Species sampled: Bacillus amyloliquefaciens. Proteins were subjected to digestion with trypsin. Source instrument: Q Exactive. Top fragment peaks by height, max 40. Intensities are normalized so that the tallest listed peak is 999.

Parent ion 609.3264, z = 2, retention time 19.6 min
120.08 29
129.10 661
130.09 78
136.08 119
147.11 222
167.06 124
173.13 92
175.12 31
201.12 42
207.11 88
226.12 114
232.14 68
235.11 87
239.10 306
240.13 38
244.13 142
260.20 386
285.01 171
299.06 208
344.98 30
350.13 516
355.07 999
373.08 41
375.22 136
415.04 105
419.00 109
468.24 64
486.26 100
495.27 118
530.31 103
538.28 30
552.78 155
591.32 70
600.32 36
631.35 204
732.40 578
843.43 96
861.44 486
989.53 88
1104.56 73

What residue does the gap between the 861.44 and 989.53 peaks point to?
They sit 128.09 apart, and that matches lysine (K) (residue mass 128.09).

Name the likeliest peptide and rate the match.
IDKETTANIGR
P(correct): 0.99

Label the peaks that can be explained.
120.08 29 ?
129.10 661 ?
130.09 78 ?
136.08 119 ?
147.11 222 ?
167.06 124 ?
173.13 92 ?
175.12 31 y1
201.12 42 a2
207.11 88 ?
226.12 114 ?
232.14 68 y2
235.11 87 ?
239.10 306 ?
240.13 38 ?
244.13 142 ?
260.20 386 ?
285.01 171 ?
299.06 208 ?
344.98 30 ?
350.13 516 ?
355.07 999 ?
373.08 41 ?
375.22 136 ?
415.04 105 ?
419.00 109 ?
468.24 64 b4-H2O
486.26 100 b4
495.27 118 y9++
530.31 103 y5
538.28 30 ?
552.78 155 y10++
591.32 70 ?
600.32 36 precursor-H2O++
631.35 204 y6
732.40 578 y7
843.43 96 y8-H2O
861.44 486 y8
989.53 88 y9
1104.56 73 y10

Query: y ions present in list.
y1, y2, y5, y6, y7, y8, y9 and y10.

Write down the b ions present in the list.
b4.

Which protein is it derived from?
Tripeptidase T (PV946_02000, A0A9Q3QFR0), residues 218 to 228.